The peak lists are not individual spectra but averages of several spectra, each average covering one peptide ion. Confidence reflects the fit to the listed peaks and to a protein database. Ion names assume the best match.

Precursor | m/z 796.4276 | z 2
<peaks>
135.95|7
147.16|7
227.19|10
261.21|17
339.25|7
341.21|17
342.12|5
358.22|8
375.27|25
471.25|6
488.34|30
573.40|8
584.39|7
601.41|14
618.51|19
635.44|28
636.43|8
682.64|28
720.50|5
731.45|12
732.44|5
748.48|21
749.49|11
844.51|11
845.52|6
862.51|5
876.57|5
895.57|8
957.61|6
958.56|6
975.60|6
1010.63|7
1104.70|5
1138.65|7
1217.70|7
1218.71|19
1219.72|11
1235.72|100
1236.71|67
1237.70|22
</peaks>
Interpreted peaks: {"147.16": "y1", "261.21": "y2", "339.25": "b3-H2O", "358.22": "y3-NH3", "375.27": "y3", "471.25": "y4-NH3", "488.34": "y4", "618.51": "y10²⁺", "635.44": "y5", "636.43": "y5 isotope", "682.64": "y11²⁺", "731.45": "y6-NH3", "732.44": "y6-NH3 isotope", "748.48": "y6", "749.49": "y6 isotope", "844.51": "b7", "845.52": "b7 isotope", "895.57": "y7", "957.61": "b8", "1104.70": "b9", "1138.65": "y9", "1218.71": "y10-NH3", "1219.72": "y10-NH3 isotope", "1235.72": "y10", "1236.71": "y10 isotope"}
Top candidate: DLKPENFLFLNNK (99%)
Formula: C74H114N18O21
Bond coverage: 10 of 12
Residues the ladder does not order: D1-L2, E5-N6

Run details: The biological material was derived from Zea mays. Spectra were acquired by HCD fragmentation. Low-resolution MS/MS; allow 0.5 m/z on fragment masses.